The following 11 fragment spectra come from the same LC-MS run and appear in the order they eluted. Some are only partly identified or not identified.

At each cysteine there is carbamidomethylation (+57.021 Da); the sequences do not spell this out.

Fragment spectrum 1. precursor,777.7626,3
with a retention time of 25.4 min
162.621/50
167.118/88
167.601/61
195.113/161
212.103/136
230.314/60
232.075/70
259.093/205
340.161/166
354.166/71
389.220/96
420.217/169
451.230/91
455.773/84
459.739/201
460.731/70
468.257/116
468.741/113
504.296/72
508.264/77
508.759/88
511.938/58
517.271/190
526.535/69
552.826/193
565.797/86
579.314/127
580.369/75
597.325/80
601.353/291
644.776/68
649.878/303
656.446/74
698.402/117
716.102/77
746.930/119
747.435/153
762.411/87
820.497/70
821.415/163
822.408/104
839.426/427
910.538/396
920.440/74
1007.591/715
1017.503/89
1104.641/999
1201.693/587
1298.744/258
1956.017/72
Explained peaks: 910.538 = y8; 455.773 = y8^2; 1007.591 = y9; 504.296 = y9^2; 1104.641 = y10; 552.826 = y10^2; 1201.693 = y11; 601.353 = y11^2; 1298.744 = y12; 649.878 = y12^2; 698.402 = y13^2; 746.930 = y14^2; 259.093 = b2; 597.325 = b5; 839.426 = b7; 420.217 = b7^2; 468.741 = b8^2; 517.271 = b9^2; 565.797 = b10^2; 354.166 = b3-H2O; 579.314 = b5-H2O; 821.415 = b7-H2O; 822.408 = b7-NH3; 459.739 = b8-H2O^2; 508.264 = b9-H2O^2; 508.759 = b9-NH3^2; 167.118 = int(PP-CO); 195.113 = int(PP); 212.103 = int(PN); 340.161 = int(PNQ); 389.220 = int(PPPP); 468.257 = int(KPNQ); 747.435 = y14^2 iso1
Sequences that fit: {"EEIKPNQPPPPPPPPKVDQVK": "strong"}
Species: Flavobacterium johnsoniae
Measured neutral mass: 2330.266 Da

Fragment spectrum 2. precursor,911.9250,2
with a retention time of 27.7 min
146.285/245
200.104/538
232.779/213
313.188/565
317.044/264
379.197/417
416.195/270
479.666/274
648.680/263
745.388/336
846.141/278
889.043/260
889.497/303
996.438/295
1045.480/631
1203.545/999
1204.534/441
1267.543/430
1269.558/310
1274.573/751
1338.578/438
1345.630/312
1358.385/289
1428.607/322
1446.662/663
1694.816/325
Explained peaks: 745.388 = y7; 1267.543 = y12; 1338.578 = y13; 200.104 = b2; 313.188 = b3; 1045.480 = y10-CH4SO; 1203.545 = y12-CH4SO; 1446.662 = y15-CH4SO
Sequences that fit: {"QAITAAGTGCM[+15.9949]AALDAER": "strong"}
Species: Flavobacterium johnsoniae
Measured neutral mass: 1821.835 Da

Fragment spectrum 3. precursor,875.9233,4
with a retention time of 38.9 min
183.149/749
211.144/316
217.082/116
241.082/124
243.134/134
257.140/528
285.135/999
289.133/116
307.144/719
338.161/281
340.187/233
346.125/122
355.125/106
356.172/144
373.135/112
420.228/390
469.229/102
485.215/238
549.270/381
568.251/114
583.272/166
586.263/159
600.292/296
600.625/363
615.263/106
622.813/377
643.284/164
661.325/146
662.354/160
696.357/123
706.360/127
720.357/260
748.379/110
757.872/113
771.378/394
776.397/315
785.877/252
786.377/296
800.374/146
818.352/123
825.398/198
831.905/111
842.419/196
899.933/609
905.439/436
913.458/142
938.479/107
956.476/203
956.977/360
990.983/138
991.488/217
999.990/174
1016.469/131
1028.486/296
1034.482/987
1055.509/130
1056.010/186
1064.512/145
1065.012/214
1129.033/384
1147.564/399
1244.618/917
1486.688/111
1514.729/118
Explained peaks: 307.144 = y2; 420.228 = y3; 549.270 = y4; 662.354 = y5; 776.397 = y6; 905.439 = y7; 1034.482 = y8; 1147.564 = y9; 1244.618 = y10; 622.813 = y10^2; 285.135 = b2; 356.172 = b3; 485.215 = b4; 586.263 = b5; 643.284 = b6; 771.378 = b7; 720.357 = b13^2; 785.877 = b14^2; 842.419 = b15^2; 899.933 = b16^2; 600.292 = b16^3; 956.476 = b17^2; 999.990 = b18^2; 1064.512 = b19^2; 1129.033 = b20^2; 289.133 = y2-H2O; 1016.469 = y8-H2O; 338.161 = b3-H2O; 568.251 = b5-H2O; 990.983 = b18-H2O^2; 1055.509 = b19-H2O^2; 257.140 = a2; 183.149 = int(PL-CO); 211.144 = int(PL); 217.082 = int(SE); 243.134 = int(IE); 340.187 = int(EPI); 346.125 = int(SEE); 355.125 = int(EEN-H2O); 373.135 = int(EEN); 469.229 = int(EEPI); 583.272 = int(PIEEN); 696.357 = int(PIEENI); 600.625 = b16^3 iso1; 786.377 = b14^2 iso1; 956.977 = b17^2 iso1; 991.488 = b18-H2O^2 iso1; 1056.010 = b19-H2O^2 iso1; 1065.012 = b19^2 iso1
Sequences that fit: {"HFAETGKPLFSSHMIDLSEEPIEENIEICK": "very strong"}
Species: Flavobacterium johnsoniae
Measured neutral mass: 3499.664 Da

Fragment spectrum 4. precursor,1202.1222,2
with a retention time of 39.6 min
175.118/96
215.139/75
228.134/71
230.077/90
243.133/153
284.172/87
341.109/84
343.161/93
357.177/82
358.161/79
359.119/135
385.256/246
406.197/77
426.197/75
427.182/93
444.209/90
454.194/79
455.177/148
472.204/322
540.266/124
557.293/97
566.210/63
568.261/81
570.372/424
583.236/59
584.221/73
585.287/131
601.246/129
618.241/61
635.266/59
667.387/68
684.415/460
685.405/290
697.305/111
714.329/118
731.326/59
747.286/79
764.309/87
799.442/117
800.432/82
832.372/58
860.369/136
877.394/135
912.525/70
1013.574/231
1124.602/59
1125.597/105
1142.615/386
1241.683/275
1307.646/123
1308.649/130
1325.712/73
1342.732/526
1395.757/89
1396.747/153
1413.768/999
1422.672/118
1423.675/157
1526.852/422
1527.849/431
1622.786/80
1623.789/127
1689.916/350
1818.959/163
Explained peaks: 175.118 = y1; 385.256 = y3; 570.372 = y5; 684.415 = y6; 799.442 = y7; 912.525 = y8; 1013.574 = y9; 1142.615 = y10; 1241.683 = y11; 1342.732 = y12; 1413.768 = y13; 1526.852 = y14; 1689.916 = y15; 1818.959 = y16; 243.133 = b2; 358.161 = b3; 472.204 = b4; 585.287 = b5; 714.329 = b6; 877.394 = b7; 667.387 = y6-NH3; 1124.602 = y10-H2O; 1125.597 = y10-NH3; 1325.712 = y12-NH3; 1395.757 = y13-H2O; 1396.747 = y13-NH3; 454.194 = b4-H2O; 455.177 = b4-NH3; 568.261 = b5-NH3; 697.305 = b6-NH3; 860.369 = b7-NH3; 215.139 = a2; 444.209 = a4; 557.293 = a5; 228.134 = int(NL); 230.077 = int(DN); 341.109 = int(EDN-H2O); 343.161 = int(DNL); 357.177 = int(NLE); 359.119 = int(EDN); 406.197 = int(LEY); 1527.849 = y14 iso1
Sequences that fit: {"IEDNLEYIATVETIDNGKPIR": "very strong"}
Species: Flavobacterium johnsoniae
Measured neutral mass: 2402.230 Da

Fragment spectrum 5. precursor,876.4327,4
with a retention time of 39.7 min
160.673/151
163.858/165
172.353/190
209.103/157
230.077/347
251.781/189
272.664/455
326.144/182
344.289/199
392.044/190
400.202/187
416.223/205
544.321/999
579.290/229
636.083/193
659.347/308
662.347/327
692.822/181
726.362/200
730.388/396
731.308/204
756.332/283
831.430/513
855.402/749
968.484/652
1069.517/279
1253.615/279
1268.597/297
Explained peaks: 544.321 = y5; 272.664 = y5^2; 659.347 = y6; 730.388 = y7; 831.430 = y8; 416.223 = y8^2; 579.290 = b5; 726.362 = b6; 855.402 = b7; 968.484 = b8; 1253.615 = b11; 209.103 = int(HA); 230.077 = int(DN)
Sequences that fit: {"VIHDNFEIVEGLM[+15.9949]TTVHATTSTQMTADGPSRK": "moderate", "VIHDNFEIVEGLMTTVHATTSTQM[+15.9949]TADGPSRK": "very weak"}
Too few site-determining ions to place the modification firmly.
Species: Flavobacterium johnsoniae
Measured neutral mass: 3501.702 Da

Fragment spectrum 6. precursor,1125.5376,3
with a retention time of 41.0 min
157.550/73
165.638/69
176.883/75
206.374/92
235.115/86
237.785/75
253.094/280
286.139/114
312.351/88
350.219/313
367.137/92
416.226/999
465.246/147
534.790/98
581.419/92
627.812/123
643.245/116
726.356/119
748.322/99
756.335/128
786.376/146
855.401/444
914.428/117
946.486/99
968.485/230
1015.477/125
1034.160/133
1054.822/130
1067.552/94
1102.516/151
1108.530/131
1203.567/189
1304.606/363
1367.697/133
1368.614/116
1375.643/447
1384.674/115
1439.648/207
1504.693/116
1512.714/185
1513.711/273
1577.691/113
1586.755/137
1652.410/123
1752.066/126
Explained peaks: 416.226 = y4; 1368.614 = y13; 1439.648 = y14; 1054.822 = y29^3; 350.219 = b3; 465.246 = b4; 726.356 = b6; 855.401 = b7; 968.485 = b8; 1067.552 = b9; 786.376 = y8-CH4SO; 914.428 = y9-CH4SO; 1015.477 = y10-CH4SO; 1102.516 = y11-CH4SO; 1203.567 = y12-CH4SO; 1304.606 = y13-CH4SO; 1375.643 = y14-CH4SO; 1512.714 = y15-CH4SO; 1504.693 = y28-NH3^2; 286.139 = int(VEG); 367.137 = int(HDN); 1513.711 = y15-CH4SO iso1
Sequences that fit: {"VIHDNFEIVEGLMTTVHATTSTQM[+15.9949]TADGPSR": "strong"}
Species: Flavobacterium johnsoniae
Measured neutral mass: 3373.591 Da

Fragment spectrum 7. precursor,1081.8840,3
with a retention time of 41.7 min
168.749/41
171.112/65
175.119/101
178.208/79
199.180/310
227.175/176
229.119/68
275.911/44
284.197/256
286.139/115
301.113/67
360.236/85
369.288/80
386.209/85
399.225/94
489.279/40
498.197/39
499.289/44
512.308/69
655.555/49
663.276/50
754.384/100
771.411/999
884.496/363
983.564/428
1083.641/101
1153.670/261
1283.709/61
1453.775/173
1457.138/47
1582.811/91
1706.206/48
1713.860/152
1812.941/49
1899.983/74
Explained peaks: 175.119 = y1; 360.236 = y3; 489.279 = y4; 771.411 = y7; 386.209 = y7^2; 983.564 = y9; 1153.670 = y11; 1453.775 = y14; 1582.811 = y15; 1713.860 = y16; 1812.941 = y17; 227.175 = b2; 284.197 = b3; 512.308 = b5; 754.384 = y7-NH3; 199.180 = a2; 171.112 = int(IG); 229.119 = int(ID); 286.139 = int(GID); 301.113 = int(EGN); 399.225 = int(IGID)
Sequences that fit: {"IIGIDLGTTNSCVSVMEGNEAVVIPNAEGKR": "very strong"}
Species: Flavobacterium johnsoniae
Measured neutral mass: 3242.630 Da

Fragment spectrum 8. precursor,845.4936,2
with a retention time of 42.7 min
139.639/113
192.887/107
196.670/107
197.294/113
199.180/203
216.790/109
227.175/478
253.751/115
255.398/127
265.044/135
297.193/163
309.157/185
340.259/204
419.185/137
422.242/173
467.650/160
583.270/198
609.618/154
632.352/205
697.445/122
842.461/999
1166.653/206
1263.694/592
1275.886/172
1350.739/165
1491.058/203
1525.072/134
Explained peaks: 842.461 = y8; 1263.694 = y13; 632.352 = y13^2; 227.175 = b2; 340.259 = b3; 199.180 = a2; 309.157 = int(PGPG); 422.242 = int(PGPGI); 583.270 = int(PDEAGL)
Sequences that fit: {"ILLSPGPGIPDEAGLLK": "strong"}
Species: Flavobacterium johnsoniae
Measured neutral mass: 1688.973 Da

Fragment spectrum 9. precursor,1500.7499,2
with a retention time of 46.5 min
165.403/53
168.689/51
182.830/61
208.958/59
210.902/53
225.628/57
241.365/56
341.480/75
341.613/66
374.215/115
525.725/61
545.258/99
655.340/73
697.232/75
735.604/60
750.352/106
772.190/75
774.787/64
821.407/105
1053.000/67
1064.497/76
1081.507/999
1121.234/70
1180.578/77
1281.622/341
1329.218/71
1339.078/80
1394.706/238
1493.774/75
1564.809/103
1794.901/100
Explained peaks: 374.215 = y3; 750.352 = y6; 1081.507 = y9; 1180.578 = y10; 1281.622 = y11; 1394.706 = y12; 1493.774 = y13; 1564.809 = y14; 1794.901 = y16; 545.258 = b5; 821.407 = b7
Sequences that fit: {"KTAEDYLGQTVTEAVITVPAYFNDAQR": "strong"}
Species: Flavobacterium johnsoniae
Measured neutral mass: 2999.485 Da

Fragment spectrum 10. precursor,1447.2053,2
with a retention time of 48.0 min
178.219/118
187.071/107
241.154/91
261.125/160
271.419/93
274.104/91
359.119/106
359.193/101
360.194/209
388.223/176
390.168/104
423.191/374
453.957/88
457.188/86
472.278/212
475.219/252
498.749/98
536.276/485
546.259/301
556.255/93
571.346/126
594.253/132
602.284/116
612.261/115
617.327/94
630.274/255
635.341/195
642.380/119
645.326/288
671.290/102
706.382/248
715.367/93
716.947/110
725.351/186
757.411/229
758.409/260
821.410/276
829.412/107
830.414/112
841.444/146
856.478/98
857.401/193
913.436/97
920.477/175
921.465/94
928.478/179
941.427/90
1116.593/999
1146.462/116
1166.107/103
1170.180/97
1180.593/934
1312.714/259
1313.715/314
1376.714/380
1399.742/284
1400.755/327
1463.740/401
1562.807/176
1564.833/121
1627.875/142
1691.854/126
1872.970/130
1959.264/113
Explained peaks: 423.191 = y3; 536.276 = y4; 635.341 = y5; 706.382 = y6; 821.410 = y7; 920.477 = y8; 1180.593 = y10; 1376.714 = y12; 1463.740 = y13; 1562.807 = y14; 630.274 = b7; 857.401 = b9; 359.193 = y3-CH4SO; 472.278 = y4-CH4SO; 571.346 = y5-CH4SO; 617.327 = y5-H2O; 642.380 = y6-CH4SO; 757.411 = y7-CH4SO; 856.478 = y8-CH4SO; 1116.593 = y10-CH4SO; 1312.714 = y12-CH4SO; 1399.742 = y13-CH4SO; 612.261 = b7-H2O; 725.351 = b8-H2O; 941.427 = b10-NH3; 274.104 = int(GDT); 359.119 = int(GEGD); 360.194 = int(VPY); 390.168 = int(LM[+15.9949]E); 475.219 = int(PYVD); 546.259 = int(PYVDA); 645.326 = int(PYVDAV); 1313.715 = y12-CH4SO iso1; 1400.755 = y13-CH4SO iso1
Sequences that fit: {"IGEGDTGLNTGGMGAVSPVPYVDAVLM[+15.9949]EK": "strong"}
Species: Flavobacterium johnsoniae
Measured neutral mass: 2892.396 Da

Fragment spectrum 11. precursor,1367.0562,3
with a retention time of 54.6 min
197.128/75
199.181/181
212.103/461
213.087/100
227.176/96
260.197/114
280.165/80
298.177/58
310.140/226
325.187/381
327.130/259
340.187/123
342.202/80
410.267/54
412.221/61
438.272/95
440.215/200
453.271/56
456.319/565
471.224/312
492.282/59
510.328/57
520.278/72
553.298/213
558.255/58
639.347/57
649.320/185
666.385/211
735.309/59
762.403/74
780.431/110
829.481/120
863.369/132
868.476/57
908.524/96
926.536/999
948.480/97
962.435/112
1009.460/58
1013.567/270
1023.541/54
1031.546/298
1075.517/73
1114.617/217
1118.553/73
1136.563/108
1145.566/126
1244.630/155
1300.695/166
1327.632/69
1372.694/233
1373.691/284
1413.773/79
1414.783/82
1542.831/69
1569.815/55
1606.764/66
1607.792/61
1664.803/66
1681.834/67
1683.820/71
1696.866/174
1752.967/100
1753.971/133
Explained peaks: 260.197 = y2; 456.319 = y4; 829.481 = y7; 926.536 = y8; 1013.567 = y9; 1114.617 = y10; 1300.695 = y11; 1413.773 = y12; 1542.831 = y13; 1752.967 = y15; 1031.546 = y18^2; 227.176 = b2; 342.202 = b3; 553.298 = b5; 666.385 = b6; 908.524 = y8-H2O; 868.476 = y15-NH3^2; 1372.694 = y24-NH3^2; 199.181 = a2; 197.128 = int(PV); 212.103 = int(PN); 213.087 = int(DP); 280.165 = int(PTV-H2O); 298.177 = int(PTV); 310.140 = int(PPD); 325.187 = int(PNL); 327.130 = int(DPN); 340.187 = int(PLE); 440.215 = int(IDPN); 453.271 = int(PLEL); 471.224 = int(PPFE); 510.328 = int(PTVLV); 520.278 = int(PPDPL); 639.347 = int(PLELW); 649.320 = int(PPDPLE); 1414.783 = y12 iso1; 1753.971 = y15 iso1
Sequences that fit: {"IIDPNLPTVLVYGHYDVQPPDPLELWTSPPFEPVIK": "strong"}
Species: Flavobacterium johnsoniae
Measured neutral mass: 4098.147 Da

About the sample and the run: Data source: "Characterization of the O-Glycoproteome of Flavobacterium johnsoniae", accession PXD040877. Origin (species): Flavobacterium johnsoniae UW101. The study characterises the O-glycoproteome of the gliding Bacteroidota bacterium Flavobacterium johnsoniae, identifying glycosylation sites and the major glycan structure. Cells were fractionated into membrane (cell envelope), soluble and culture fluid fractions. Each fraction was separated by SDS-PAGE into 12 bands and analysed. Experimental condition: strain: UW101; extract: SDS-PAGE gel bands, trypsin digest. Protease for the digest: trypsin. The instrument used was Orbitrap Fusion Lumos.